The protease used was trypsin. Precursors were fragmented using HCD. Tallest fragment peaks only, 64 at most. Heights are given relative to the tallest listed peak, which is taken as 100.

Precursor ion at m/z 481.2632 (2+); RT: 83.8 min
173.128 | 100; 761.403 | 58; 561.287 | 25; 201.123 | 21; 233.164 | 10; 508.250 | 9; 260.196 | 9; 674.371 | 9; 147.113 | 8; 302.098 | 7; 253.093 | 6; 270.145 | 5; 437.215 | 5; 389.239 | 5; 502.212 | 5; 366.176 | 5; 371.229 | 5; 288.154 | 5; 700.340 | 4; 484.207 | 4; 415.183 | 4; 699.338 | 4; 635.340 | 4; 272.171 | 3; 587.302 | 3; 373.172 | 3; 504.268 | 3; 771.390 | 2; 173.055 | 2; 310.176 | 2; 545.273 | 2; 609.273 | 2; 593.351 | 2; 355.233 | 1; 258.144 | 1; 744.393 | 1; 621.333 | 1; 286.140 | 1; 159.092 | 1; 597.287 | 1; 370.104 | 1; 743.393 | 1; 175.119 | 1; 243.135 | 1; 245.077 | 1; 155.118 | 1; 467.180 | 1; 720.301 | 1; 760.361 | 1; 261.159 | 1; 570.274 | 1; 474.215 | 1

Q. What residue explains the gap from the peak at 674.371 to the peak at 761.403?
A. It works out to 87.032, which fits serine (S) (residue mass 87.032).

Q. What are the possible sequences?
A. SLSLGDELK
Certainty: near certain, 99%

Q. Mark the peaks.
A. 147.113 is y1+; 173.055 is int GD; 173.128 is a2+; 201.123 is b2+; 243.135 is int EL; 245.077 is int DE; 258.144 is int SLG; 260.196 is y2+; 270.145 is b3-H2O+; 286.140 is int LGD; 288.154 is b3+; 302.098 is int GDE; 371.229 is y3-H2O+; 373.172 is int SLGD; 389.239 is y3+; 415.183 is int LGDE; 504.268 is y4+; 561.287 is y5+; 674.371 is y6+; 743.393 is y7-H2O+; 761.403 is y7+
Another precursor seems to contribute: DHLAALSQWM[Oxidation]EK, 3+, precursor 482.23. Ions: 253.093 is b2+; 366.176 is b3+; 437.215 is b4+; 508.250 is b5+; 609.273 is y4+; 621.333 is b6+